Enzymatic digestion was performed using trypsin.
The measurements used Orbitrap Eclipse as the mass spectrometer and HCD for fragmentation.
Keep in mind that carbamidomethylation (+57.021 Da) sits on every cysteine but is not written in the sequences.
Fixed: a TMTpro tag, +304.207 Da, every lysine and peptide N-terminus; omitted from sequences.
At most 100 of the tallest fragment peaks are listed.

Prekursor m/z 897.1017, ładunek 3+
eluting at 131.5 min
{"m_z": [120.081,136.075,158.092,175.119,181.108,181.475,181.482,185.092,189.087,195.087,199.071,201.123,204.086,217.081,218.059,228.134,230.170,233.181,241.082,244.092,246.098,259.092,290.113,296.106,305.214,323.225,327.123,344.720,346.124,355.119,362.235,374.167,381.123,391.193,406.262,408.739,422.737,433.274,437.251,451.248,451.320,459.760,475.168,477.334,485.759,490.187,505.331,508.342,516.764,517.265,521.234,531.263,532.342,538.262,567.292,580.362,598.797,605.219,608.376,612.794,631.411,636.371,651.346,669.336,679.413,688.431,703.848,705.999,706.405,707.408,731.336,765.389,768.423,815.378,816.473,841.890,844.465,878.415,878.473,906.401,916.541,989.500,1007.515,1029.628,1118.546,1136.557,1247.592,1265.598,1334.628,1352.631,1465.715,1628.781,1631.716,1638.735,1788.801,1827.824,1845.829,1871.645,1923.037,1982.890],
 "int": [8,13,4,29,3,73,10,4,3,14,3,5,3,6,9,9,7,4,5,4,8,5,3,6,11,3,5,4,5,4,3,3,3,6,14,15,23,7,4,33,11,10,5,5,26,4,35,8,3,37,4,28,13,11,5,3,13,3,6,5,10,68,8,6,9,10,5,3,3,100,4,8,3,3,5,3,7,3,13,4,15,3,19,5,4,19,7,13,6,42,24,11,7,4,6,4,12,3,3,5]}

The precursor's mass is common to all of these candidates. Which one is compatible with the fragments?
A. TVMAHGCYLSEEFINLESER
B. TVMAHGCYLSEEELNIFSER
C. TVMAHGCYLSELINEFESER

(B)

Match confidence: 99%
Identified fragments:
imm(F): 120.081
imm(Y): 136.075
y1-NH3: 158.092
y1: 175.119
int. SE-CO: 189.087
int. HG: 195.087
int. SE-H2O: 199.071
int. LS: 201.123
int. SE: 217.081
int. GC: 218.059
int. LN: 228.134
int. EE-H2O: 241.082
int. EE: 259.092
cleaved tag: 305.214
int. SEE: 346.124
int. HGC: 355.119
y3-NH3: 374.167
int. GCY: 381.123
y3: 391.193
b1: 406.262
b5(2+): 422.737
b6(2+): 451.248
int. SEEE: 475.168
a2: 477.334
b2: 505.331
y4-NH3: 521.234
b7(2+): 531.263
y4: 538.262
a3: 608.376
b8(2+): 612.794
b3: 636.371
y5: 651.346
b9(2+): 669.336
a4: 679.413
b10-H2O(2+): 703.848
b4: 707.408
y6: 765.389
a5: 816.473
b12(2+): 841.890
b5: 844.465
y7: 878.473
y8-H2O: 989.500
y8: 1007.515
y9-H2O: 1118.546
y9: 1136.557
y10-H2O: 1247.592
y10: 1265.598
y11-H2O: 1334.628
y11: 1352.631
y12: 1465.715
y13: 1628.781
y14: 1788.801
y15-H2O: 1827.824
y15: 1845.829
y16: 1982.890